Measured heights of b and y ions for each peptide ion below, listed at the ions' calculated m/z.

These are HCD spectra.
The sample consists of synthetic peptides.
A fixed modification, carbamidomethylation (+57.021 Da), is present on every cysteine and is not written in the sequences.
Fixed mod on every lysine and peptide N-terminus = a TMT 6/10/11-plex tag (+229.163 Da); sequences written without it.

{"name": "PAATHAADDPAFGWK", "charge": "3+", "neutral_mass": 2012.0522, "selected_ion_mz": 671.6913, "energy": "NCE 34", "Mz": [354.206, 376.276, 389.724, 398.260, 425.243, 469.297, 482.756, 540.270, 562.355, 570.345, 588.796, 619.377, 624.315, 707.404, 766.445, 778.441, 837.482, 849.478, 934.535, 964.505, 1079.532], "intensity": [810, 860, 460, 150, 100, 380, 260, 870, 280, 1000, 120, 750, 60, 210, 490, 90, 170, 50, 430, 70, 180], "annotation": ["b5(2+)", "y1", "b6(2+)", "b2", "b7(2+)", "b3", "b8(2+)", "b9(2+)", "y2", "b4", "b10(2+)", "y3", "b11(2+)", "b5", "y4", "b6", "y5", "b7", "y6", "b8", "b9"]}

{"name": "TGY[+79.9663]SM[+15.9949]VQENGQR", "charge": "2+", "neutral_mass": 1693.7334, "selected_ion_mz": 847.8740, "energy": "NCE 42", "Mz": [175.119, 303.178, 331.218, 360.199, 388.239, 474.242, 603.284, 631.269, 718.301, 731.343, 830.411, 865.336, 964.405], "intensity": [1000, 130, 440, 310, 320, 730, 470, 260, 330, 340, 320, 140, 70], "annotation": ["y1", "y2", "b1", "y3", "b2", "y4", "y5", "b3", "b4", "y6", "y7", "b5", "b6"]}

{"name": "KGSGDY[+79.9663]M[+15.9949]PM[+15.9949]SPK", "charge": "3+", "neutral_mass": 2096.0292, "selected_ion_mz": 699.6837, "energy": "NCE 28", "Mz": [294.218, 322.728, 366.244, 376.276, 394.755, 402.728, 452.269, 473.328, 476.246, 560.361, 573.783, 587.428, 647.301, 695.828, 707.396, 769.345, 812.861, 903.530, 1146.560, 1194.514, 1293.595], "intensity": [70, 60, 110, 80, 90, 860, 800, 400, 50, 250, 140, 20, 1000, 50, 40, 150, 80, 20, 20, 40, 50], "annotation": ["b1(2+)", "b2(2+)", "b3(2+)", "y1", "b4(2+)", "y5(2+)", "b5(2+)", "y2", "y6(2+)", "y3", "b6(2+)", "b1", "b7(2+)", "b8(2+)", "y4", "b9(2+)", "b10(2+)", "b5", "b6", "y7", "b7"]}

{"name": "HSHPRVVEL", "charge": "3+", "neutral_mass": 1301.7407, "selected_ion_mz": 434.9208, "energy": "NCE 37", "Mz": [132.102, 184.118, 296.164, 367.229, 422.741, 454.261, 472.275, 521.809, 586.330, 591.320, 712.435], "intensity": [600, 94, 94, 824, 929, 777, 365, 341, 223, 294, 1000], "annotation": ["y1", "b1(2+)", "b3(2+)", "b1", "b5(2+)", "b2", "b6(2+)", "b7(2+)", "b8(2+)", "b3", "y6"]}

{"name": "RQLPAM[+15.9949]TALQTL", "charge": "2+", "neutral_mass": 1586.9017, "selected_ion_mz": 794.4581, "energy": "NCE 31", "Mz": [132.102, 233.150, 361.208, 386.271, 471.773, 474.292, 514.330, 522.297, 557.816, 614.358, 627.414, 646.377, 678.387, 724.467, 728.911, 795.504, 942.539, 961.502, 1043.587, 1114.624, 1227.708, 1355.767], "intensity": [120, 260, 120, 60, 80, 20, 60, 190, 660, 660, 280, 830, 1000, 10, 330, 50, 30, 30, 20, 80, 120, 40], "annotation": ["y1", "y2", "y3", "b1", "b6(2+)", "y4", "b2", "b7(2+)", "b8(2+)", "b9(2+)", "b3", "y6", "b10(2+)", "b4", "b11(2+)", "b5", "b6", "y9", "b7", "b8", "b9", "b10"]}

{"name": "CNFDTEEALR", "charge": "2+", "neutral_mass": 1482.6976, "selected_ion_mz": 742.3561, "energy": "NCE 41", "Mz": [175.119, 288.203, 359.240, 390.201, 488.283, 504.244, 617.325, 651.312, 718.373, 766.339, 833.400, 867.387, 980.468, 996.429, 1094.511, 1125.472, 1196.509], "intensity": [1000, 110, 390, 250, 270, 280, 70, 170, 570, 580, 60, 230, 60, 270, 80, 220, 60], "annotation": ["y1", "y2", "y3", "b1", "y4", "b2", "y5", "b3", "y6", "b4", "y7", "b5", "y8", "b6", "y9", "b7", "b8"]}

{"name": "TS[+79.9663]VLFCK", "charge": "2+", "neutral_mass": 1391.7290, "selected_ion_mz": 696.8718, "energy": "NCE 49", "Mz": [331.218, 376.276, 498.216, 536.306, 683.375, 796.459, 895.527], "intensity": [930, 920, 80, 1000, 570, 270, 60], "annotation": ["b1", "y1", "b2", "y2", "y3", "y4", "y5"]}

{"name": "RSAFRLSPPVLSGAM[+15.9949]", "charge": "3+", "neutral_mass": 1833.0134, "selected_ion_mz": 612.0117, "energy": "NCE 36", "Mz": [166.053, 237.090, 294.112, 381.144, 386.271, 424.259, 480.801, 494.228, 524.317, 621.369, 670.904, 727.446, 770.962, 799.472, 834.991], "intensity": [1000, 250, 100, 90, 30, 30, 10, 10, 40, 50, 330, 190, 100, 280, 110], "annotation": ["y1", "y2", "y3", "y4", "b1", "b5(2+)", "b6(2+)", "y5", "b7(2+)", "b9(2+)", "b10(2+)", "b11(2+)", "b12(2+)", "b13(2+)", "b14(2+)"]}

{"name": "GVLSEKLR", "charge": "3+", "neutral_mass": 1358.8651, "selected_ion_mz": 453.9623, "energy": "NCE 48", "Mz": [175.119, 287.192, 288.203, 323.234, 386.260, 431.271, 487.813, 499.344, 586.376, 645.461, 715.419, 861.536, 974.620], "intensity": [800, 920, 160, 20, 1000, 20, 20, 380, 200, 10, 110, 40, 40], "annotation": ["y1", "b1", "y2", "y3(2+)", "b2", "y5(2+)", "y6(2+)", "b3", "b4", "y3", "b5", "y5", "y6"]}

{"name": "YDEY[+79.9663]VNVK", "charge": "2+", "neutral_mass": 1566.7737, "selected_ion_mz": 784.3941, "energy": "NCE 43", "Mz": [376.276, 393.234, 475.344, 508.260, 589.387, 637.303, 688.456, 880.333, 931.485, 979.401, 1060.528, 1093.444, 1175.555, 1192.512], "intensity": [810, 350, 310, 1000, 360, 570, 160, 360, 30, 140, 20, 190, 20, 40], "annotation": ["y1", "b1", "y2", "b2", "y3", "b3", "y4", "b4", "y5", "b5", "y6", "b6", "y7", "b7"]}

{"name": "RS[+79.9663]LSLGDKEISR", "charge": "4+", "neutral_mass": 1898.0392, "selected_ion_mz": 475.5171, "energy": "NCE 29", "Mz": [175.119, 193.639, 262.151, 277.138, 326.192, 333.681, 375.235, 377.197, 431.271, 433.739, 488.785, 504.278, 508.944, 517.296, 519.763, 546.639, 573.838, 575.650, 617.354, 673.896], "intensity": [290, 210, 50, 750, 70, 70, 130, 190, 430, 60, 70, 50, 320, 1000, 190, 110, 850, 80, 780, 540], "annotation": ["y1", "b1(2+)", "y2", "b2(2+)", "y6(3+)", "b3(2+)", "y3", "b4(2+)", "y5(2+)", "b5(2+)", "y6(2+)", "y4", "b9(3+)", "y7(2+)", "b7(2+)", "b10(3+)", "y8(2+)", "b11(3+)", "y9(2+)", "y10(2+)"]}

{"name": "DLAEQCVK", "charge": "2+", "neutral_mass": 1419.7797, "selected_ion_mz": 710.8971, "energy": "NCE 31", "Mz": [345.197, 376.276, 458.281, 475.344, 529.318, 635.375, 658.361, 763.433, 786.419, 892.476, 946.450, 963.513, 1045.519, 1076.597], "intensity": [1000, 910, 640, 370, 650, 590, 840, 730, 480, 630, 410, 740, 420, 690], "annotation": ["b1", "y1", "b2", "y2", "b3", "y3", "b4", "y4", "b5", "y5", "b6", "y6", "b7", "y7"]}

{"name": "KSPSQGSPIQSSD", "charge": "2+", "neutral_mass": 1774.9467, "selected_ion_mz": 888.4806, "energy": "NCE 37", "Mz": [134.045, 221.077, 308.109, 436.167, 522.316, 565.832, 587.428, 614.359, 646.304, 670.901, 674.460, 734.930, 778.446, 858.545, 986.604, 1043.625, 1130.657, 1340.794], "intensity": [40, 160, 30, 100, 260, 1000, 270, 150, 90, 310, 160, 170, 30, 40, 80, 80, 180, 30], "annotation": ["y1", "y2", "y3", "y4", "b6(2+)", "b7(2+)", "b1", "b8(2+)", "y6", "b9(2+)", "b2", "b10(2+)", "b11(2+)", "b4", "b5", "b6", "b7", "b9"]}

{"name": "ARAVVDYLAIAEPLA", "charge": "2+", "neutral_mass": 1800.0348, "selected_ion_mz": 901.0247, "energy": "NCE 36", "Mz": [203.139, 300.192, 429.234, 457.308, 502.790, 559.332, 594.851, 627.414, 651.393, 686.911, 726.482, 751.432, 841.509, 1004.573, 1117.657, 1188.694, 1301.778, 1372.815, 1501.858], "intensity": [140, 370, 10, 20, 160, 410, 1000, 10, 250, 150, 20, 70, 210, 50, 40, 170, 40, 40, 110], "annotation": ["y2", "y3", "y4", "b2", "b7(2+)", "b8(2+)", "b9(2+)", "b4", "b10(2+)", "b11(2+)", "b5", "b12(2+)", "b6", "b7", "b8", "b9", "b10", "b11", "b12"]}